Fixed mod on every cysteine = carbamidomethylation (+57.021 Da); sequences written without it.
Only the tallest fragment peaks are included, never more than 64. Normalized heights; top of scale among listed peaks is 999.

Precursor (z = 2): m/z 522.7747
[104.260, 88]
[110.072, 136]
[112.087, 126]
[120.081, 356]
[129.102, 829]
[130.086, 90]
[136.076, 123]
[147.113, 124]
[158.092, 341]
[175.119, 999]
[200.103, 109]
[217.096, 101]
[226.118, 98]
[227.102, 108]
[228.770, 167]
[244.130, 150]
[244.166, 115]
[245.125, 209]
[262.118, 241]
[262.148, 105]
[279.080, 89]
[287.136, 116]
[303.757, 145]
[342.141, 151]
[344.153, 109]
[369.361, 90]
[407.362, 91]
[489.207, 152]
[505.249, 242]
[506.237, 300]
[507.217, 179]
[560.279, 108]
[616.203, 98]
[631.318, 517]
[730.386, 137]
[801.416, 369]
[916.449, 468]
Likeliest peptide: KDAVAQQER
Match confidence: very strong, 99%
Could also be: none
Chemical formula: C42H73N15O16
Theoretical neutral mass: 1043.5360 Da
Protein match: Eukaryotic translation initiation factor 3 subunit A (eIF3a, Q9VN25)
Protein positions: 744-752
Species: Drosophila melanogaster
Explained peaks:
112.087	immonium R-17
158.092	y1-17
175.119	y1
200.103	internal AQ
226.118	b2-18
227.102	b2-17
244.130	b2
287.136	y2-17
560.279	y4
631.318	y5
730.386	y6
801.416	y7
916.449	y8

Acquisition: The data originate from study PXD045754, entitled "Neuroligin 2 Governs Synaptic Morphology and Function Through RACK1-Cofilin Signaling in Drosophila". Sample from Drosophila melanogaster. Proteins were proteolysed with trypsin. MS instrument: Q Exactive | fragmentation: HCD.